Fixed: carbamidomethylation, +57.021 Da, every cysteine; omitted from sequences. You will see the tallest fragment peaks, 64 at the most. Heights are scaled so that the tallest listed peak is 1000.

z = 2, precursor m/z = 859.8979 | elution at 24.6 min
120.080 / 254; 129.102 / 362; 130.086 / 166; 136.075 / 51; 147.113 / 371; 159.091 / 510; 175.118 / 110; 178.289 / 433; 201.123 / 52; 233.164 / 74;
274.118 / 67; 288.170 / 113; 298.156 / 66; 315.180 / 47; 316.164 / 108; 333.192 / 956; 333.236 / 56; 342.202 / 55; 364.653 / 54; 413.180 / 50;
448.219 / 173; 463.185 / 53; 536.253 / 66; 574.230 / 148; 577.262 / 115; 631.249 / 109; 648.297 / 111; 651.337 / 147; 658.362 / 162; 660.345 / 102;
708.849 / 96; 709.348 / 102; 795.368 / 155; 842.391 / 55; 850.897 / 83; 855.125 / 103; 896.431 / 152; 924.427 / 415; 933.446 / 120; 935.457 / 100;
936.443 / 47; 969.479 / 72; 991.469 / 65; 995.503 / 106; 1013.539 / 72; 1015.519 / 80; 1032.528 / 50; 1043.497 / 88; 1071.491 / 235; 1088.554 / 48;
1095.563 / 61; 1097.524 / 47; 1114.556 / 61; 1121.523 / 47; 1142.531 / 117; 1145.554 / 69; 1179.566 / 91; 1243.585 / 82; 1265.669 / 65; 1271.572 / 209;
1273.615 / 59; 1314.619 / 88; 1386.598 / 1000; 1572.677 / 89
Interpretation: (ac)-MEDRGPPVFAEDWK, high
Mods: acetylation on the N-terminus; Elemental formula: C77H111N19O24S; Theoretical neutral mass: 1717.7770 Da; Mass error: +2.5 ppm; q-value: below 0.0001; Source protein: PAS domain-containing serine/threonine-protein kinase (Pask, Q8CEE6); Organism: Mus musculus; Observed mass: 1717.781 Da
Fragment ions:
immonium F	120.080
y_1-H2O	129.102
y_1-NH3	130.086
y_1	147.113
immonium W	159.091
y_2-H2O	315.180
y_2-NH3	316.164
y_2	333.192
b_7^2+	413.180
y_3	448.219
internal-FAED	463.185
b_9^2+	536.253
b_4	574.230
y_4	577.262
b_5	631.249
y_5	648.297
y_11^2+	651.337
y_12^2+	708.849
y_12^2+ isotope	709.348
y_6	795.368
prec-H2O^2+	850.897
a_8	896.431
b_8	924.427
a_9	1043.497
b_9	1071.491
b_10	1142.531
y_10	1145.554
a_11	1243.585
b_11	1271.572
b_12	1386.598
b_13	1572.677

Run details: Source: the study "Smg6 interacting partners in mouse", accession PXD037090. Organism(s): Mus musculus. Recorded for this sample: material: chromatoid body from testis; genotype: Smg6 germ-cell conditional knockout (Ngn3-Cre); extract: DDX4 immunoprecipitation (chromatoid body isolation). The proteins had been digested by trypsin. Instrument: LTQ Orbitrap Elite; fragmentation: HCD.